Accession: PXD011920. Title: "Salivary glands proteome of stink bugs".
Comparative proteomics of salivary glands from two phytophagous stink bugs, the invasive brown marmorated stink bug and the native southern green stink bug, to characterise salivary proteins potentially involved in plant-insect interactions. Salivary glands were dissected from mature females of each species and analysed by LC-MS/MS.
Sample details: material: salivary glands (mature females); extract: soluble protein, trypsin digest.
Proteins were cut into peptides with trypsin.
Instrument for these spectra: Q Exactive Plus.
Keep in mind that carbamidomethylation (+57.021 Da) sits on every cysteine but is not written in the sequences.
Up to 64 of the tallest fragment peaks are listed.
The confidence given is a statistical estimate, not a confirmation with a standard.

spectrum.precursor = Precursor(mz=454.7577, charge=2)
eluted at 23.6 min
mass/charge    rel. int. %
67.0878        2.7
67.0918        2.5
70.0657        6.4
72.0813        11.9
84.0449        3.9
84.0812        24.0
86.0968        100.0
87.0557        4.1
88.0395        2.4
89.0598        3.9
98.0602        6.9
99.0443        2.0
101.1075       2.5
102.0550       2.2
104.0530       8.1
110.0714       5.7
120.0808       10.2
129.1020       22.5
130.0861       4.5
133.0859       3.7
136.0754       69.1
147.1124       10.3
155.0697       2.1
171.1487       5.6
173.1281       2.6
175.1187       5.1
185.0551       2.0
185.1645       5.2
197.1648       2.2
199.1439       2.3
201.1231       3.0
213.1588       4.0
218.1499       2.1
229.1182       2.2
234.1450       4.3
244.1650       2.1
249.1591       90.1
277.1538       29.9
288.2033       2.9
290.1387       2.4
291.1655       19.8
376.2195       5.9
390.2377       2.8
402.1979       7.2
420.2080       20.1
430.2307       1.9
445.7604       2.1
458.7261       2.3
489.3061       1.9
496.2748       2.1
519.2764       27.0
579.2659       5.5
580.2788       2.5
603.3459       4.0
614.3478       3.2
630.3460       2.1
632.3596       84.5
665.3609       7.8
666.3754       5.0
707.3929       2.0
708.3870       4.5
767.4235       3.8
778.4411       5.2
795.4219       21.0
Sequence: LYLVEGSK (99%)
Formula: C42H69N9O13
Calculated mass: 907.5015 Da
Intensity explained: 81%
Bond coverage: 7 of 7
Measured neutral mass: 907.501 Da
Order not shown by the fragments: none
Annotated peaks: {"72.0813": "imm. V", "84.0449": "imm. E-H2O", "84.0812": "imm. K-NH3", "86.0968": "imm. L/I", "101.1075": "imm. K", "102.0550": "imm. E", "129.1020": "y1-H2O", "130.0861": "y1-NH3", "136.0754": "imm. Y", "147.1124": "y1", "185.1645": "int LV-CO", "201.1231": "int VE-CO", "213.1588": "int LV", "229.1182": "int VE", "234.1450": "y2", "249.1591": "a2", "277.1538": "b2", "291.1655": "y3", "376.2195": "int YLV", "390.2377": "b3", "402.1979": "y4-H2O", "420.2080": "y4", "489.3061": "b4", "519.2764": "y5", "614.3478": "y6-H2O", "632.3596": "y6", "795.4219": "y7"}